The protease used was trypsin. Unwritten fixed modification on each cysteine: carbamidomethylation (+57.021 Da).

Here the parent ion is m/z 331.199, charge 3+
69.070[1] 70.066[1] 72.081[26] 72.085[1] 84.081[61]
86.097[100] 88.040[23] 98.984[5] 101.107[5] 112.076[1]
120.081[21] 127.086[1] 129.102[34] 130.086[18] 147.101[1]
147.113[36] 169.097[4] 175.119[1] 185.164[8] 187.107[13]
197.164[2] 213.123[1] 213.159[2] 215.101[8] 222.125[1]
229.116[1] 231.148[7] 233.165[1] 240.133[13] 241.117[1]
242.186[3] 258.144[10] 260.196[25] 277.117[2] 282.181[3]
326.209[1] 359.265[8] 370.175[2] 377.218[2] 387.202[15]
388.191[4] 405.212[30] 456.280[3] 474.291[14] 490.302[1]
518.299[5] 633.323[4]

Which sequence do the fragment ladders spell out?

The neutral mass of the precursor (m/z 331.199, 3+) is 990.575 Da.

y series read C-terminus first; origin at water plus a proton (19.018):
y1 147.113: +128.095 = K
y2 260.196: +113.083 = L/I
y3 359.265: +99.069 = V
y4 474.291: +115.026 = D
Subtract the last y ion from the whole peptide (MH+): 517.29 = residues not identified by this step

b fragments, read from the N-terminus, starting with one proton (1.007):
b2 258.144: +257.137 = possibly E + K, or R + T (order not shown)
b3 405.212: +147.068 = F
b4 518.299: +113.087 = L/I
b5 633.323: +115.024 = D
Subtract the last b ion from the whole peptide (MH+, less water): 340.25 = residues not identified by this step

That gives [257.137 Da]FLDVLK; these steps do not settle the rest. Mass does not tell L from I, so L stands for either.

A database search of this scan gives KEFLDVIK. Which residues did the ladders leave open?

Gap 257.137 -> KE (257.138)
Calculated mass 990.575 Da; observed 990.575 Da.

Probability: 0.99
Fragment matches: 72.081 (Imm-V); 84.081 (Imm-K-NH3); 86.097 (Imm-L/I); 88.040 (Imm-D); 101.107 (a1); 120.081 (Imm-F); 129.102 (y1-H2O); 130.086 (y1-NH3); 147.113 (y1); 185.164 (internal-VI-CO); 187.107 (internal-DV-CO); 213.159 (internal-VI); 215.101 (internal-DV); 229.116 (internal-LD); 240.133 (b2-H2O); 241.117 (b2-NH3); 242.186 (y2-H2O); 258.144 (b2); 260.196 (y2); 277.117 (internal-EF); 359.265 (y3); 377.218 (a3); 387.202 (b3-H2O); 405.212 (b3); 456.280 (y4-H2O); 474.291 (y4); 490.302 (a4); 518.299 (b4); 633.323 (b5)